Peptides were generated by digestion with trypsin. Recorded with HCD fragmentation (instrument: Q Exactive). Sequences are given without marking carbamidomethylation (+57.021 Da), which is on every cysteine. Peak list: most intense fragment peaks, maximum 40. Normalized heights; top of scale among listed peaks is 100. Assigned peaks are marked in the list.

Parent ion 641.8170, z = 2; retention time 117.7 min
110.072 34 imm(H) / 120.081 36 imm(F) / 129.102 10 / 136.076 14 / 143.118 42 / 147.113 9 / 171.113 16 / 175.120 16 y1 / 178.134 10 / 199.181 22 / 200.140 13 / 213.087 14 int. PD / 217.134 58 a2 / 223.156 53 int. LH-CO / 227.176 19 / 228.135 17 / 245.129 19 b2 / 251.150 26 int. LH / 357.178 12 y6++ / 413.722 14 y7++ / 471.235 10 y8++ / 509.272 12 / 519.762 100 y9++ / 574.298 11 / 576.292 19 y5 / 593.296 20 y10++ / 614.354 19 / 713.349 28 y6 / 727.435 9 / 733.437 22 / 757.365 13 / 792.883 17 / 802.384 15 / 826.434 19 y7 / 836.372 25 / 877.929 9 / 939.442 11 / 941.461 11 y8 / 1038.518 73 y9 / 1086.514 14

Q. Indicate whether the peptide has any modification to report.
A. No modification to report.

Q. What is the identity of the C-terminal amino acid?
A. R = arginine.

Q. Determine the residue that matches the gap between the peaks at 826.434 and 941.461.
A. The separation is 115.027, consistent with aspartate (D) at residue mass 115.027.

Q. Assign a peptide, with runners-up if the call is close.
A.
1) PFPDLHCGALR (0.90)

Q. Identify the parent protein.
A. 26S proteasome non-ATPase regulatory subunit 5 (PSMD5, A0A8V1AGU4, Gallus gallus), residues 406 to 416; the same sequence is also encoded elsewhere (other genes: 1).